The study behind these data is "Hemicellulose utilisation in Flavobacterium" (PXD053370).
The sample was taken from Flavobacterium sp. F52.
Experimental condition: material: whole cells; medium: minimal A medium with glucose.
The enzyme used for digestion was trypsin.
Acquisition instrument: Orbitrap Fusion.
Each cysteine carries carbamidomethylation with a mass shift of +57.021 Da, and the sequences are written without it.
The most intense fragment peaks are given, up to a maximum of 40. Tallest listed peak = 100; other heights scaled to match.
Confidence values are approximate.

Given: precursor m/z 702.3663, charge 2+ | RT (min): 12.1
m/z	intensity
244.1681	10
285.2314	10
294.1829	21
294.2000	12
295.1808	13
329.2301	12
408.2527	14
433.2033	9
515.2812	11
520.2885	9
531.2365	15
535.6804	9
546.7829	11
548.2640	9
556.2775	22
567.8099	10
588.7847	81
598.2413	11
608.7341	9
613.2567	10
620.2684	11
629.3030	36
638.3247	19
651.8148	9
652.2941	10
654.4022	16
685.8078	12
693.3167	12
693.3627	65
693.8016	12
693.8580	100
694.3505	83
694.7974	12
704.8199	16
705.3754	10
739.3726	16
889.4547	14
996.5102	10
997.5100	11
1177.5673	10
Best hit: KVTGEHSGTVNFK
Chance of being right: 99%
Elemental formula: C61H98N18O20
Theoretical neutral mass: 1402.7205 Da
Bonds covered: 6 of 12
Precursor neutral mass: 1402.718 Da
Residues the ladder does not order: T3-E5, H6-S7, G8-V10, F12-K13
Labelled peaks: y2 +FK at 294.1829, y8 at 889.4547, y11^2+ +TGE at 588.7847, y12^2+ +V at 638.3247, b5 at 515.2812, b7 +HS at 739.3726, b10 +GTV at 996.5102, b11-18^2+ at 546.7829, p-18^2+ at 693.3627, p-17^2+ at 693.8580, b10 isotope at 997.5100